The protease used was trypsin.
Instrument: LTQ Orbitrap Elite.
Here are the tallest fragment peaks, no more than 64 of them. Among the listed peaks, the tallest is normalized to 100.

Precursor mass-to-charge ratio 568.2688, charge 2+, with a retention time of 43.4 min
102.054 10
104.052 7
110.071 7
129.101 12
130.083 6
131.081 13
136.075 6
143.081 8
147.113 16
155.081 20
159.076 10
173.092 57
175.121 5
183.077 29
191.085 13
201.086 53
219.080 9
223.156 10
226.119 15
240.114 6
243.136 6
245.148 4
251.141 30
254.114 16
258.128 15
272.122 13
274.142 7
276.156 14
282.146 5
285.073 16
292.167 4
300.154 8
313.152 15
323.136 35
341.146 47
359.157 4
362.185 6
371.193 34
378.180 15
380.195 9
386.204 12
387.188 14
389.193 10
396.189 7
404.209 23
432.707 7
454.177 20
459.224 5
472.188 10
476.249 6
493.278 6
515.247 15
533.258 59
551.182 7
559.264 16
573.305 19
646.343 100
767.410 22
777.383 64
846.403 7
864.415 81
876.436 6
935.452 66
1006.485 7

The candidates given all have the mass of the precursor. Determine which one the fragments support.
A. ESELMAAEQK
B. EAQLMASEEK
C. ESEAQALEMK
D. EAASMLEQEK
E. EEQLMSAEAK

(D)

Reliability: 99%
Marked peaks: {"102.054": "a1", "104.052": "imm M", "129.101": "y1-H2O", "131.081": "int(AS-CO)", "143.081": "int(AA)", "147.113": "y1", "159.076": "int(AS)", "173.092": "a2", "183.077": "b2-H2O", "191.085": "int(SM-CO)", "201.086": "b2", "219.080": "int(SM)", "243.136": "int(LE)", "254.114": "b3-H2O", "272.122": "b3", "276.156": "y2", "341.146": "b4-H2O", "359.157": "b4", "371.193": "int(LEQ)", "380.195": "y6-H2O 2+", "386.204": "y3-H2O", "387.188": "y3-NH3", "389.193": "y6 2+", "404.209": "y3", "432.707": "y7 2+", "459.224": "y8-H2O 2+", "472.188": "b5-H2O", "515.247": "y4-H2O", "533.258": "y4", "559.264": "precursor-H2O 2+", "646.343": "y5", "777.383": "y6", "846.403": "y7-H2O", "864.415": "y7", "935.452": "y8", "1006.485": "y9"}